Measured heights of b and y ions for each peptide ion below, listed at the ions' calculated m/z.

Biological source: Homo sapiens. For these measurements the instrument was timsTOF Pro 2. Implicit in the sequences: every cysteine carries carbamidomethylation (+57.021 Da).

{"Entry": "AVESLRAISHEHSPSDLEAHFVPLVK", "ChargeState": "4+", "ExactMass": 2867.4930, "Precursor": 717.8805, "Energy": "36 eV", "mz": [246.181, 300.155, 359.265, 420.261, 455.779, 456.318, 520.300, 532.796, 555.386, 576.842, 597.317, 656.373, 665.847, 702.455, 709.363, 726.398, 727.410, 769.914, 838.444, 839.514, 840.494, 858.919, 902.965, 910.551, 915.461, 979.982, 1015.010, 1015.500, 1039.594, 1064.585, 1071.553, 1084.030, 1157.564, 1193.627, 1207.098, 1330.686, 1417.718], "ab": [43.4, 28.5, 26.7, 90.0, 100.0, 33.5, 63.3, 54.3, 31.7, 49.8, 55.7, 31.2, 49.3, 38.0, 13.6, 42.1, 34.8, 77.8, 54.3, 36.6, 9.5, 34.4, 37.1, 10.4, 49.8, 66.5, 43.4, 77.4, 61.1, 8.6, 8.1, 34.8, 41.6, 47.5, 43.9, 27.1, 41.2], "annotation": ["y2", "b3", "y3", "y7(2+)", "y8(2+)", "y4", "y9(2+)", "b10(2+)", "y5", "y10(2+)", "b11(2+)", "b6", "b12(2+)", "y6", "b13(2+)", "y13(2+)", "b7", "y14(2+)", "y15(2+)", "y7", "b8", "b16(2+)", "y16(2+)", "y8", "b17(2+)", "b18(2+)", "y18(2+)", "b19(2+)", "y9", "b10", "y19(2+)", "b20(2+)", "b21(2+)", "b11", "b22(2+)", "b12", "b13"]}

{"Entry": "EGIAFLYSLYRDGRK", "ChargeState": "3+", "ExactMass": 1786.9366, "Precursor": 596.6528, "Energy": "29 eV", "mz": [300.155, 360.235, 371.193, 497.775, 579.307, 635.849, 709.383, 744.902, 801.444, 829.954], "ab": [12.8, 18.7, 10.7, 14.4, 55.8, 68.7, 89.3, 100.0, 17.7, 19.3], "annotation": ["b3", "y3", "b4", "y8(2+)", "y9(2+)", "y10(2+)", "y11(2+)", "y12(2+)", "y13(2+)", "y14(2+)"]}

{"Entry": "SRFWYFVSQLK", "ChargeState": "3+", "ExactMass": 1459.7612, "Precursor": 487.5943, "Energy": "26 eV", "mz": [260.197, 287.682, 289.148, 370.679, 391.209, 444.214, 475.287, 574.356, 577.288, 657.835, 721.424, 740.352, 884.488, 887.420, 1201.579], "ab": [27.5, 39.0, 56.8, 32.8, 8.4, 31.3, 100.0, 81.9, 61.0, 49.5, 47.7, 36.9, 51.6, 43.6, 22.6], "annotation": ["y2", "y5(2+)", "b4(2+)", "b5(2+)", "b3", "b6(2+)", "y4", "y5", "b4", "b10(2+)", "y6", "b5", "y7", "b6", "b9"]}

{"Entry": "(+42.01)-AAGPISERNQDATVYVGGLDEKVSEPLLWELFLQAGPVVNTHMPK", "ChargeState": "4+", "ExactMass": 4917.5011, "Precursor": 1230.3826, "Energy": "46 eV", "mz": [613.313, 726.857, 727.356, 826.424, 857.923, 1022.545, 1079.567, 1145.625, 1157.569, 1181.555, 1278.662, 1303.196, 1420.209], "ab": [45.0, 69.2, 21.7, 73.3, 74.2, 33.3, 8.3, 75.8, 49.2, 64.2, 67.5, 60.8, 100.0], "annotation": ["y5", "b14(2+)", "y6", "y7", "b16(2+)", "y9", "y10", "y20(2+)", "b22(2+)", "b11", "y12", "y23(2+)", "b27(2+)"]}

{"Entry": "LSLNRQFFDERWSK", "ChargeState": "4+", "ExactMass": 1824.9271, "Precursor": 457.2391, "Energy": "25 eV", "mz": [353.188, 420.224, 557.769, 576.325, 621.799, 699.849, 705.368, 756.871, 813.413, 820.395, 967.463], "ab": [80.2, 50.8, 50.2, 16.6, 14.4, 48.7, 30.0, 60.4, 100.0, 83.4, 49.7], "annotation": ["y5(2+)", "y3", "y8(2+)", "y4", "y9(2+)", "y10(2+)", "y5", "y11(2+)", "y12(2+)", "y6", "y7"]}

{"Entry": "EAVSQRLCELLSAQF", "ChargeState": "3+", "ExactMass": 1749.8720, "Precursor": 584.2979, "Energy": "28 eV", "mz": [294.145, 300.155, 537.256, 565.298, 593.798, 671.347, 678.382, 693.856, 944.462, 1073.504, 1299.673], "ab": [59.2, 28.8, 66.4, 48.8, 46.4, 70.4, 100.0, 24.0, 55.2, 85.6, 54.4], "annotation": ["y2", "b3", "b9(2+)", "y5", "b10(2+)", "b6", "y6", "b12(2+)", "b8", "b9", "b11"]}

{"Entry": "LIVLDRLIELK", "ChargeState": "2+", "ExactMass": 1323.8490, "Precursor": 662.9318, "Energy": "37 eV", "mz": [227.175, 260.197, 326.244, 389.239, 502.324, 554.355, 615.408, 710.456, 771.509, 823.540, 886.536, 936.624, 999.620, 1065.667, 1098.688, 1178.751, 1211.772], "ab": [88.5, 100.0, 62.4, 65.0, 93.0, 36.3, 50.3, 61.8, 66.3, 52.2, 80.3, 54.2, 70.1, 70.7, 31.2, 45.8, 48.4], "annotation": ["b2", "y2", "b3", "y3", "y4", "b5", "y5", "b6", "y6", "b7", "y7", "b8", "y8", "b9", "y9", "b10", "y10"]}

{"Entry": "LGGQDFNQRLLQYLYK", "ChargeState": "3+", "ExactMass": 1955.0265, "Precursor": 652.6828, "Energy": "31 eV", "mz": [310.176, 508.749, 612.859, 669.880, 685.862, 714.382, 743.414, 800.928, 827.466, 864.957, 893.468, 921.979, 1129.575], "ab": [29.6, 41.7, 44.3, 47.4, 39.6, 28.3, 39.6, 66.5, 28.7, 45.7, 53.5, 100.0, 23.5], "annotation": ["y2", "b9(2+)", "y9(2+)", "y10(2+)", "b12(2+)", "y5", "y11(2+)", "y12(2+)", "y6", "y13(2+)", "y14(2+)", "y15(2+)", "b10"]}

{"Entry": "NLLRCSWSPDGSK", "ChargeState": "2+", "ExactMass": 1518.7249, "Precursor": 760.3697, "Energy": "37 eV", "mz": [228.134, 234.145, 291.166, 503.246, 590.278, 776.357, 863.389, 930.461, 1017.493, 1023.420, 1229.573], "ab": [68.3, 68.3, 100.0, 45.7, 30.5, 39.6, 48.8, 40.8, 30.5, 36.0, 26.2], "annotation": ["b2", "y2", "y3", "y5", "y6", "y7", "y8", "b7", "b8", "y9", "b10"]}